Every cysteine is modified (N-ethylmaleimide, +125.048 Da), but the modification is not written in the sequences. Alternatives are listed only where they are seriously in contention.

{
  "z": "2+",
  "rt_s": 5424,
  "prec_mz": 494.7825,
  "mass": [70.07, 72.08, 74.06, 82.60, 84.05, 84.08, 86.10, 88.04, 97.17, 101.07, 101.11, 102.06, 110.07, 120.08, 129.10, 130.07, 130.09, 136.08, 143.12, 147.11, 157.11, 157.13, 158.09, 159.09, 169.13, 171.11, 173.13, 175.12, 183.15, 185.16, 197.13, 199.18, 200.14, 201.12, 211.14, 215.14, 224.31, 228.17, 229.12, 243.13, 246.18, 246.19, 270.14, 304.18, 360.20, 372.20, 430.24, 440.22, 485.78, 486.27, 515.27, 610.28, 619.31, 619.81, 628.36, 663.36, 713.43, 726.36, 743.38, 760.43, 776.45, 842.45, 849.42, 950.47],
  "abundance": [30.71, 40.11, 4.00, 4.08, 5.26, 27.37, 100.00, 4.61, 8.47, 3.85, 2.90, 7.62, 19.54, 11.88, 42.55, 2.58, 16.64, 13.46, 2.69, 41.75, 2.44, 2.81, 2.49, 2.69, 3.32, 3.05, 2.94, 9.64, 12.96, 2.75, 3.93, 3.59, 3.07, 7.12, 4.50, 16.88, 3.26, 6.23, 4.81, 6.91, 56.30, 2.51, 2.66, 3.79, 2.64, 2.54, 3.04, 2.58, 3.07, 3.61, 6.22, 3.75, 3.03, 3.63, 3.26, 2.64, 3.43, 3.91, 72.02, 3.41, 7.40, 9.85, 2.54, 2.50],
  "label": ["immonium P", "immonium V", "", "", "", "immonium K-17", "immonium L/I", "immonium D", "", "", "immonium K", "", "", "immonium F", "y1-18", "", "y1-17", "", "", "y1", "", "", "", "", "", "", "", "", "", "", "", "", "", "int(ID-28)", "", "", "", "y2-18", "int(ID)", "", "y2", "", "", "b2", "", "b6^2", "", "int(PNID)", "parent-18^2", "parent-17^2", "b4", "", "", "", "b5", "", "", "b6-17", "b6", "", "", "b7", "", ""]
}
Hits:
#1 RFPNIDVK (99%)
Modified residues: none; Formula: C45H73N13O12; Calculated monoisotopic mass: 987.5502 Da; Mass error: +0.3 ppm; Share of listed intensity explained: 71%; Bonds covered: 5 of 7; Source protein: Membrane-associated protein Hem (Hem, P55162); Observed mass: 987.550 Da

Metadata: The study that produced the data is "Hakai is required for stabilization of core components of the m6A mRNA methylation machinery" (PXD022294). Sample source (organism): Drosophila melanogaster. Recorded for this sample: strain: S2R+; material: cells; genotype: control knockdown (lacZ dsRNA). Proteins were proteolysed with trypsin. Instrument used: Q Exactive Plus. Fragmentation used: HCD.